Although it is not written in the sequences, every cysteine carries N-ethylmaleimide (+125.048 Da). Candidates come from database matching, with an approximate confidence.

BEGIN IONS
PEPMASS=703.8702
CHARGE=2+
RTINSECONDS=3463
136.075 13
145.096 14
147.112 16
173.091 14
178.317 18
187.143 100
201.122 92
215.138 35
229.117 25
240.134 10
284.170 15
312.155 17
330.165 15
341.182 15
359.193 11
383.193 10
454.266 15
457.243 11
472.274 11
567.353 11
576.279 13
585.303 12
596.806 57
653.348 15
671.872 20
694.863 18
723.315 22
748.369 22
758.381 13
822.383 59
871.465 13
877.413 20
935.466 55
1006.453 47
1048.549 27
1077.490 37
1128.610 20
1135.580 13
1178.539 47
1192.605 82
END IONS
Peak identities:
y1 +K	147.112
y2 +H	284.170
y4 +YE	576.279
y5 +M(+15.99)	723.315
y6 +V	822.383
y7 +I	935.466
y8 +L	1048.549
y9 +S	1135.580
y10 +G	1192.605
y10^2	596.806
y11^2 +L	653.348
b2 +TL	215.138
b4 +GS	359.193
b5 +L	472.274
y6-CH4SO	758.381
y7-CH4SO	871.465
y10-CH4SO	1128.610
b4-H2O	341.182
b5-H2O	454.266
b6-H2O	567.353
a2	187.143
parent-CH4SO^2	671.872
parent-H2O^2	694.863
int. SL	201.122
immonium Y	136.075
Top hit: TLGSLIVM(+15.99)YEHK (99%)
Calculated mass: 1405.7275 Da
Mass error: -1.2 ppm
Backbone bonds with an ion: 10 of 11
Measured neutral mass: 1405.726 Da
Order not fixed by the main ion series: Y9-E10

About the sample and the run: Organisms in this study: Yarrowia lipolytica and Rhodotorula toruloides. Sample conditions: strain: IFO0880; material: cells; method: label-free data-dependent acquisition, Orbitrap Fusion Lumos. Protease for the digest: trypsin. Peptide fragmentation: HCD.